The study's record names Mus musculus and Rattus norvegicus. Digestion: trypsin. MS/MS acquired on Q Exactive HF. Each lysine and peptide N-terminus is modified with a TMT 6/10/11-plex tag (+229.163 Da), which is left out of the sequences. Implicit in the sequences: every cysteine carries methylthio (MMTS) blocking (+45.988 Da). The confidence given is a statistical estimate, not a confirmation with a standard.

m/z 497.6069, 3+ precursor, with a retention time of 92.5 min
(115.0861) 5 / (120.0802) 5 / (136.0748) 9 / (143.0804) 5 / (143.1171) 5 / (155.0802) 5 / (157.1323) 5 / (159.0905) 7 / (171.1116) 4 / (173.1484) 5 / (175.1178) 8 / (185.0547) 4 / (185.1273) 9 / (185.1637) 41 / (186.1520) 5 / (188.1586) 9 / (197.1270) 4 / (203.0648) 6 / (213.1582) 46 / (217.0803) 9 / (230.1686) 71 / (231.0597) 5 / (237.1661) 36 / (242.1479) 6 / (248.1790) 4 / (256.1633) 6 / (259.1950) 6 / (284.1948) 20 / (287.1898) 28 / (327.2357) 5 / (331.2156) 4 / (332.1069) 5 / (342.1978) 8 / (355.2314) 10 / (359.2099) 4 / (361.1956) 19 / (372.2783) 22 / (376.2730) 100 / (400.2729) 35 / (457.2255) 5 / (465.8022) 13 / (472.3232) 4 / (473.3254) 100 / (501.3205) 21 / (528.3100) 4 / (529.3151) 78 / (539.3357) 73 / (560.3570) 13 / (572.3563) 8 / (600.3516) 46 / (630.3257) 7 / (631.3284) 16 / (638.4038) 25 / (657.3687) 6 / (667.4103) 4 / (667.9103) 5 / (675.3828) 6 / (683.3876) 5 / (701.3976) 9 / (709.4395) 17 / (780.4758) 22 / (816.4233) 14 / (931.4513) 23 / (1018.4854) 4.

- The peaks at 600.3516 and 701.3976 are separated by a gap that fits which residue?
  Gap 101.0460: threonine (T), residue mass 101.0477.

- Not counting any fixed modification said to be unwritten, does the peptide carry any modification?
  Modifications to report: none.

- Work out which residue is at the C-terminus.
  It is lysine (K).

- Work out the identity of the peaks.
  internal DS-H2O 185.0547; internal DS 203.0648; internal TD 217.0803; whole tag 230.1686; internal DD 231.0597; y2^2+ 237.1661; a1 259.1950; b1 287.1898; internal TDD 332.1069; a2 372.2783; y1 376.2730; b2 400.2729; y2 473.3254; a3 501.3205; b3 529.3151; y3 560.3570; a4 572.3563; b4 600.3516; y4-H2O 657.3687; y4 675.3828; b5-H2O 683.3876; b5 701.3976; b6 816.4233; b7 931.4513; b8 1018.4854

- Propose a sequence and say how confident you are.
  GLEATDDSPK
Conf.: almost certain, 99%

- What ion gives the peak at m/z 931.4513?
  m/z 931.4513 is b7: the first 7 residues (GLEATDD), charge 1+.

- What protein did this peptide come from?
  Alanine--tRNA ligase, cytoplasmic (Aars1, Q8BGQ7, Mus musculus), residues 477 to 486; the same sequence is also encoded elsewhere (other genes: 1).

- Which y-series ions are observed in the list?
  y1, y2, y3 and y4.

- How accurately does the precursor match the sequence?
  The error is -2.8 ppm relative to the theoretical m/z of 497.6083.